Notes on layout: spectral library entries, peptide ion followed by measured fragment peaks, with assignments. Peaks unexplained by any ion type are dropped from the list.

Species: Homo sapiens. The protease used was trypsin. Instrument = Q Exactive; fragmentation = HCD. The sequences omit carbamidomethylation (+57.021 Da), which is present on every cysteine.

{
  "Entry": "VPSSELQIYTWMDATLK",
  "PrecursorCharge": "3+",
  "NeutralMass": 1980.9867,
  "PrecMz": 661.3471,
  "mz": [147.114, 159.094, 169.136, 197.132, 284.165, 371.197, 401.172, 432.285, 500.244, 547.312, 613.327, 678.352, 741.385, 836.468, 837.449, 854.478, 864.440, 965.473, 1128.554],
  "I": [20, 65, 21, 19, 21, 16, 18, 31, 28, 41, 32, 67, 88, 26, 22, 70, 89, 100, 36],
  "annotation": ["y1", "immonium W", "a2", "b2", "b3", "b4", "internal PSSE", "y4", "b5", "y5", "b6", "y6", "b7", "b8-H2O", "b8-NH3", "b8", "y7", "y8", "y9"]
}
Estimated confidence: very high

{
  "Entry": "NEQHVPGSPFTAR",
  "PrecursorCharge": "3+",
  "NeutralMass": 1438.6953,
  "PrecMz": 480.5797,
  "mz": [101.072, 102.056, 110.073, 120.083, 155.083, 175.121, 209.141, 216.102, 217.136, 237.138, 242.118, 245.130, 246.159, 266.127, 296.169, 330.680, 347.207, 365.196, 372.156, 416.721, 492.188, 494.275, 509.217, 580.293, 591.331, 608.288, 678.371, 735.374, 762.363, 831.380, 832.436],
  "I": [8, 12, 58, 13, 16, 27, 8, 12, 18, 13, 9, 8, 8, 8, 100, 8, 56, 9, 8, 11, 9, 79, 39, 14, 90, 45, 10, 14, 15, 8, 58],
  "annotation": ["immonium Q", "immonium E", "immonium H", "immonium F", "internal PG", "y1", "internal HV-CO", "a2", "internal PF-CO", "internal HV", "internal PGS", "internal PF", "y2", "internal QH", "y5++", "y6-H2O++", "y3", "internal QHV", "b3", "y8++", "b4-NH3", "y4", "b4", "a5", "y5", "b5", "y6", "y7", "b7", "b8-H2O", "y8"]
}
Estimated confidence: very high